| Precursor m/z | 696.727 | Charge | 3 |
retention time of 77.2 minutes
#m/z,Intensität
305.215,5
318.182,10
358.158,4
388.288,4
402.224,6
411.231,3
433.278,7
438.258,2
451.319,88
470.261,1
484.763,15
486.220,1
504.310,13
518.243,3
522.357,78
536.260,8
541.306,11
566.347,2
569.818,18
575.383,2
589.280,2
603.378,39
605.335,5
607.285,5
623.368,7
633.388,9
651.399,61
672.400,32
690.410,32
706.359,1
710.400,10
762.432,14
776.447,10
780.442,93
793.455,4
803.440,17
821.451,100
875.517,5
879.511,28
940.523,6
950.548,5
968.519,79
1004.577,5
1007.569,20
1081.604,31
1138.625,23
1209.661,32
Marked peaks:
  451.319 y1 +K[TMTpro]
  522.357 y2 +A
  651.399 y3 +E
  780.442 y4 +E
  879.511 y5 +V
  950.548 y6 +A
  1007.569 y7 +G
  504.310 b2 +[TMTpro]-QA
  603.378 b3 +V
  690.410 b4 +S
  821.451 b5 +M
  968.519 b6 +F
  1081.604 b7 +L
  1138.625 b8 +G
  1209.661 b9 +A
  633.388 y3-18
  762.432 y4-18
  672.400 b4-18
  803.440 b5-18
  575.383 a3
  793.455 a5
  940.523 a6
  318.182 FLG internal
  358.158 VEE internal
  305.215 whole tag
Potential peptides:
- [TMTpro]-QAVSMFLGAVEEAK[TMTpro] (confidence 99%)
Modified residues: a TMTpro tag on the N-terminus and a TMTpro tag on K14
Share of listed intensity explained: 86%
Backbone bonds with an ion: 12 of 13
Taxon: Homo sapiens
Neutral mass: 2087.159 Da

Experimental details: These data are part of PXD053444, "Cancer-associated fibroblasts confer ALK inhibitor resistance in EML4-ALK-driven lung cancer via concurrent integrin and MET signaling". The sample originates from Homo sapiens. Recorded for this sample: run type: fraction series; extract: whole proteome (no phospho-enrichment); tmt channels: vehicle (DMSO) or ALK inhibitor (AL1), monoculture or coculture with fibroblasts, 4 replicates each; fraction: 22. Digestion was done with trypsin. The instrument was Q Exactive.